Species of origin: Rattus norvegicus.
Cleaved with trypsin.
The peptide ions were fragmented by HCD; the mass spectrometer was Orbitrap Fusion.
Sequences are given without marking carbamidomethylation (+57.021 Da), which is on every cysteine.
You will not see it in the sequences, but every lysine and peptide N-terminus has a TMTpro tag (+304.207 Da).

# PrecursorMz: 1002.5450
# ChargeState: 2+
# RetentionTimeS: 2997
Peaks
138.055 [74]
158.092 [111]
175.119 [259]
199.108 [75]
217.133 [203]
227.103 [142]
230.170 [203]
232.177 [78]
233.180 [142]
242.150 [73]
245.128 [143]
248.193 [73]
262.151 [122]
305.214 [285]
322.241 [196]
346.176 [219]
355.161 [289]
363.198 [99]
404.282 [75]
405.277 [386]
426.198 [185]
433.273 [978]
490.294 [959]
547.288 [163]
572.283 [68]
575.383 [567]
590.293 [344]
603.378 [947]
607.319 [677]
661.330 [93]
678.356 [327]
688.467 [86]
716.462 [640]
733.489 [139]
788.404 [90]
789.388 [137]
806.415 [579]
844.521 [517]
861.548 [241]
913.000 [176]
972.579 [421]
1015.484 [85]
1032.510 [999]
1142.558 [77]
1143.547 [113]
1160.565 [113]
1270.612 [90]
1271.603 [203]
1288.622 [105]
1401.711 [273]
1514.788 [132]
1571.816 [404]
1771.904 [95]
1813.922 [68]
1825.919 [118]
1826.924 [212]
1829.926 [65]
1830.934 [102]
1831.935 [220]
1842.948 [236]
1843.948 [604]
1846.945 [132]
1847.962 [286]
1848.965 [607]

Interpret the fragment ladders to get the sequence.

Taking the precursor at m/z 1002.5450 with its charge of 2+, we get a neutral mass of 2003.075 Da.

y series, C-terminal residue first, counted from water plus a proton (19.018):
y1 175.119: +156.101 = R
y2 262.151: +87.032 = S
y3 363.198: +101.047 = T
y5 607.319: +244.121 = maybe F + P, or L/I + M; order not shown
y6 678.356: +71.037 = A
y7 806.415: +128.059 = Q
y9 1032.510: +226.095 = maybe E + P; order not shown
y10 1160.565: +128.055 = Q
y11 1288.622: +128.057 = Q
y12 1401.711: +113.089 = L/I
y13 1514.788: +113.077 = L/I
y14 1571.816: +57.028 = G
Gap from the last y ion to MH+: 432.27 = Q with the terminal +304.21

Starting from a proton (1.007), the b series reads from the N-terminus:
b1 433.273: +432.266 = Q with the terminal +304.21
b2 490.294: +57.021 = G
b3 603.378: +113.084 = L/I
b4 716.462: +113.084 = L/I
b5 844.521: +128.059 = Q
b6 972.579: +128.058 = Q

So far the sequence reads QGLLQQ[226.095 Da]QA[244.121 Da]TSR, with masses in place of the unread parts. Any L could be I.

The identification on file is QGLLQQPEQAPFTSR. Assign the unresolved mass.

- PE: calculated 226.095, observed 226.095
- PF: calculated 244.121, observed 244.121
Whole peptide: calculated 2003.076 Da, measured 2003.075.

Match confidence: 0.99
What each peak is: 1032.510 y9; 433.273 b1; 490.294 b2; 603.378 b3; 607.319 y5; 716.462 b4; 806.415 y7; 575.383 a3; 844.521 b5; 972.579 b6; 1571.816 y14; 405.277 a1; 590.293 y5-NH3; 678.356 y6; 355.161 internal QPE; 305.214 tag ion; 1401.711 y12; 175.119 y1; 346.176 y3-NH3; 217.133 internal PF-CO; 1271.603 y11-NH3; 426.198 internal PEQA; 245.128 internal PF; 227.103 internal PE; 789.388 y7-NH3; 1514.788 y13; 262.151 y2; 1143.547 y10-NH3; 1160.565 y10; 158.092 y1-NH3; 1288.622 y11; 363.198 y3; 661.330 y6-NH3; 1270.612 y11-H2O; 788.404 y7-H2O; 688.467 a4; 1015.484 y9-NH3; 1142.558 y10-H2O; 199.108 internal PE-CO; 242.150 internal LQ